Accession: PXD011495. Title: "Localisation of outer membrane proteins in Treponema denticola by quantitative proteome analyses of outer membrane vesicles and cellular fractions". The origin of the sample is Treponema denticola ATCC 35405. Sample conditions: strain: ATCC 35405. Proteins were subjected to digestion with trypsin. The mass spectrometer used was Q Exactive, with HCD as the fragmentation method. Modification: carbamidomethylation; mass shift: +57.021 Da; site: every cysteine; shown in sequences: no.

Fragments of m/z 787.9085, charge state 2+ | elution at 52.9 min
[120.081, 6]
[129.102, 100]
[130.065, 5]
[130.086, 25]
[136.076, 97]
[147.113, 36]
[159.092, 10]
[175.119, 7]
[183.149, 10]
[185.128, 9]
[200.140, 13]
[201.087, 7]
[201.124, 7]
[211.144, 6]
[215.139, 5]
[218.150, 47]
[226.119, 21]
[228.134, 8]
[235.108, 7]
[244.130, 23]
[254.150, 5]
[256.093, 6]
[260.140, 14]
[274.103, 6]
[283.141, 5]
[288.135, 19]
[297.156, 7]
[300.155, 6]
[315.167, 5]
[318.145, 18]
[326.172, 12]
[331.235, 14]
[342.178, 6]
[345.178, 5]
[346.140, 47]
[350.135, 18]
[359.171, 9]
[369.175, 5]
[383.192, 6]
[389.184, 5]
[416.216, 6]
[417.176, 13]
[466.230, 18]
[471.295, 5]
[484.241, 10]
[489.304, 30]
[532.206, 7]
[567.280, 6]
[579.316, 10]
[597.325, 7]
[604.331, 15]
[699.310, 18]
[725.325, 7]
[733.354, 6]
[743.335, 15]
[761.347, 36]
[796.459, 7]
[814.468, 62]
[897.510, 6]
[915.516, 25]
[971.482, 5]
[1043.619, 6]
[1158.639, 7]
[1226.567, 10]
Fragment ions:
147.113	y1
218.150	y2
331.235	y3
489.304	y5
604.331	y6
814.468	y8
915.516	y9
1043.619	y10
1158.639	y11
346.140	b3
417.176	b4
532.206	b5
761.347	b7
971.482	b9
129.102	y1-H2O
130.086	y1-NH3
200.140	y2-H2O
201.124	y2-NH3
471.295	y5-H2O
796.459	y8-H2O
897.510	y9-H2O
743.335	b7-H2O
1226.567	b12-H2O
318.145	a3
389.184	a4
733.354	a7
183.149	internal PI-CO
185.128	internal IA
211.144	internal PI
215.139	internal TI
235.108	internal AY
244.130	internal DK
256.093	internal DGT-H2O
274.103	internal DGT
315.167	internal ADK
326.172	internal PID
345.178	internal DKT
350.135	internal YAD
383.192	internal PIDG
416.216	internal ADKT
484.241	internal PIDGT
597.325	internal PIDGTI
136.076	immonium Y
Best hit: (pyro)-QAYADKTPIDGTIAK [99%]
Mods: cyclisation to pyroglutamate on the N-terminus
Calculated monoisotopic mass: 1573.7988 Da
Precursor mass error: +2.3 ppm
Share of listed intensity explained: 80%
Bonds covered: 10 of 14
From protein: Cytidylate kinase (cmk, Q73KY7)
Protein's organism: Treponema denticola
Order taken from the database: Q1-Y3, P8-I9, G11-T12